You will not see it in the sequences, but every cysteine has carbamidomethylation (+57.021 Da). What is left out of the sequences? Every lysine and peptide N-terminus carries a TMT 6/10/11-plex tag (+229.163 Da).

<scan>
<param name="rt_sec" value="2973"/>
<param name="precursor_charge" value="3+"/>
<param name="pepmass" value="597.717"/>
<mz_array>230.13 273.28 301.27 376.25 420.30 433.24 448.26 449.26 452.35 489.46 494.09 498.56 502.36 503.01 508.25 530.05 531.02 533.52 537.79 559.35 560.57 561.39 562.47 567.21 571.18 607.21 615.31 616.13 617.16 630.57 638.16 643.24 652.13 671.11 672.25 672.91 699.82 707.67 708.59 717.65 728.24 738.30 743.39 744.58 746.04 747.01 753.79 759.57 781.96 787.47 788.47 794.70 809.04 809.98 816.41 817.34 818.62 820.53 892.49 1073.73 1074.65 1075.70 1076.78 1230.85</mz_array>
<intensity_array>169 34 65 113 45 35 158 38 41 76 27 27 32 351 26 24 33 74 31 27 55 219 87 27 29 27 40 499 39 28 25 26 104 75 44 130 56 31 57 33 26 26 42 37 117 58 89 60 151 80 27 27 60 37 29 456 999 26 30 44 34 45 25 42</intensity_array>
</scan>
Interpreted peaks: y1 +K = 376.25, y2 +L = 489.46, y4^2+ +GK = 452.35, y5^2+ +T = 503.01, y7 +PE = 1230.85, y7^2+ = 616.13, y8^2+ +L = 672.91, y9^2+ +F = 746.04, b1 +A = 301.27, b2 +F = 448.26, b3 +L = 561.39, b5 +PE = 787.47, b8^2+ +TGK = 652.13, b9^2+ +L = 708.59, a1 = 273.28, a2 = 420.30, b2 iso1 = 449.26, b3 iso1 = 562.47, b5 iso1 = 788.47
Candidate peptides:
1. AFLPETGKLK	almost certain, 99%
Calculated mass: 1790.1274 Da
Explained intensity: 41%
Backbone bonds with an ion: 7 of 9
Source protein: Cilia- and flagella-associated protein 52 (PCAL00307_LOCUS17362, A0A7S4A334)
Location: 436-445
Measured neutral mass: 1790.129 Da
Stretches of unproven order: P4-E5, G7-K8

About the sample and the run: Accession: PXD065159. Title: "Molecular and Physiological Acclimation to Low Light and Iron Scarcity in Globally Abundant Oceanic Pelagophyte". The material is from Pelagomonas calceolata. Conditions of this sample: strain: CCMP1756; material: cells; medium: Aquil synthetic seawater; mixed conditions: iron replete, deplete and resupply at high and low light, day and night, plus pooled reference; fraction: 9. Proteolysis was carried out with trypsin. For these measurements the instrument was LTQ Orbitrap Velos and fragmentation was done by CID. Fragments were measured at unit resolution, so match them within 0.5 m/z.